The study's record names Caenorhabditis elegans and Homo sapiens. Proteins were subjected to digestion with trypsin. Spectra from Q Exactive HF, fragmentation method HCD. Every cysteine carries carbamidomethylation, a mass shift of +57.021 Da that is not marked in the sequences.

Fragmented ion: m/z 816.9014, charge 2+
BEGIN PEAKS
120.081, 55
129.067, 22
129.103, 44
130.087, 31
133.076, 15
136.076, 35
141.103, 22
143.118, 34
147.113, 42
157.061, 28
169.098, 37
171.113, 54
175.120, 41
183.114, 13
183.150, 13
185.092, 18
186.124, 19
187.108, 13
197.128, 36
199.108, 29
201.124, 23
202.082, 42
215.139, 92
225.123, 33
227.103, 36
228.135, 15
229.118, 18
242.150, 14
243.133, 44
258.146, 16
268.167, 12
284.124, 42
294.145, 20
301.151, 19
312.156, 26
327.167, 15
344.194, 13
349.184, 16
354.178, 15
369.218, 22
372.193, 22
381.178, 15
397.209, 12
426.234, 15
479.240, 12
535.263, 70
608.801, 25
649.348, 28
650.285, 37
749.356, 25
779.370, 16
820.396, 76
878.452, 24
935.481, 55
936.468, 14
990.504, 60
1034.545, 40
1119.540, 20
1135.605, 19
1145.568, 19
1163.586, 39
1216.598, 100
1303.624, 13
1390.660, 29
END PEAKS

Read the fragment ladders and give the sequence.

With m/z 816.9014 and charge 2+, the precursor has a neutral mass of 1631.788 Da.

The y series goes from the C-terminus, and its starting value is water plus a proton (19.018):
y1 175.120: +156.102 = R
y3 349.184: +174.064 = perhaps S + S
y4 535.263: +186.079 = W
y5 650.285: +115.022 = D
y6 749.356: +99.071 = V
y7 820.396: +71.040 = A
y9 990.504: +170.108 = a mass that would fit A + V, or G + L/I
y10 1119.540: +129.036 = E
y11 1216.598: +97.058 = P
y12 1303.624: +87.026 = S
y13 1390.660: +87.036 = S
Delta (MH+ - last y): 242.14 = a mass that would fit E + L/I, or K + N

So far the sequence reads {242.14}SSPE{170.108}AVDW{174.064}R, with masses in place of the unread parts.

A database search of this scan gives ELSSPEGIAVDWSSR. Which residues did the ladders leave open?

242.14: EL, 242.127 by calculation
170.108: GI, 170.106 by calculation
174.064: SS, 174.064 by calculation
Peptide mass: 1631.779 Da (calculated).

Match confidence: very high, 99%
Fragment assignments:
175.120 → y(1)+ +R
349.184 → y(3)+ +SS
535.263 → y(4)+ +W
650.285 → y(5)+ +D
749.356 → y(6)+ +V
820.396 → y(7)+ +A
990.504 → y(9)+ +GI
1119.540 → y(10)+ +E
1216.598 → y(11)+ +P
608.801 → y(11)++
1303.624 → y(12)+ +S
1390.660 → y(13)+ +S
243.133 → b(2)+ +EL
225.123 → b(2)-H2O+
312.156 → b(3)-H2O+
215.139 → a(2)+
242.150 → int(GIA)
284.124 → int(PEG)
397.209 → int(PEGI)